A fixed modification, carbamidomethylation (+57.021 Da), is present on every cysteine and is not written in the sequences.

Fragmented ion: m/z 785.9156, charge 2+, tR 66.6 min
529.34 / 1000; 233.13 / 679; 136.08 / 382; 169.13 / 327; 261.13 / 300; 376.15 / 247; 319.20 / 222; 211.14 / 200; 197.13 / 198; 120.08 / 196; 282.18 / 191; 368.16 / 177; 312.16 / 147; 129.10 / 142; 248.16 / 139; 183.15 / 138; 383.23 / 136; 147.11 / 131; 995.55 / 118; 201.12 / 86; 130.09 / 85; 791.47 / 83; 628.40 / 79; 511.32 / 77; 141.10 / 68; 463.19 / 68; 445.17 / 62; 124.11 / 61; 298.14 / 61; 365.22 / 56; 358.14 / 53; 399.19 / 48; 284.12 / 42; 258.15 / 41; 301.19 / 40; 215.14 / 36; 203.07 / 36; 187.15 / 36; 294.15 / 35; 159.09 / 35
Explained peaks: immonium F at 120.08; y1-H2O at 129.10; y1-NH3 at 130.09; immonium Y at 136.08; y1 at 147.11; PL-CO internal at 183.15; b2-CH4SO at 197.13; SL internal at 201.12; DS internal at 203.07; PL internal at 211.14; a2 at 233.13; y2 at 248.16; SLG internal at 258.15; b2 at 261.13; PLA internal at 282.18; y3-H2O at 301.19; b3-CH4SO at 312.16; y3 at 319.20; b3-H2O at 358.14; GFY internal at 368.16; b3 at 376.15; PLAT internal at 383.23; b4-CH4SO at 399.19; b4-H2O at 445.17; b4 at 463.19; y5-H2O at 511.32; y5 at 529.34; y6 at 628.40; y7 at 791.47; y9 at 995.55
Top candidate: M[Oxidation]LDSLGFYVPLATK - firm
Elemental formula: C73H115N15O21S
Monoisotopic mass: 1569.8113 Da
Intensity explained: 88%
Backbone bonds with an ion: 10 of 13
Neutral mass: 1569.817 Da
Stretches of unproven order: M1-L2, G6-F7, P10-L11

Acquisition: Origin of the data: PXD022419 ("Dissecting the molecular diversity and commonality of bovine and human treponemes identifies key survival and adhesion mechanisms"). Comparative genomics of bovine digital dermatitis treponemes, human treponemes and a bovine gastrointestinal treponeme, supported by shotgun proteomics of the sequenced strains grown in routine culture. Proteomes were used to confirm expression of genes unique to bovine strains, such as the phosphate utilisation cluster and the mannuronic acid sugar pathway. Experimental condition: material: cell pellet. Enzyme: trypsin. MS instrument: Q Exactive.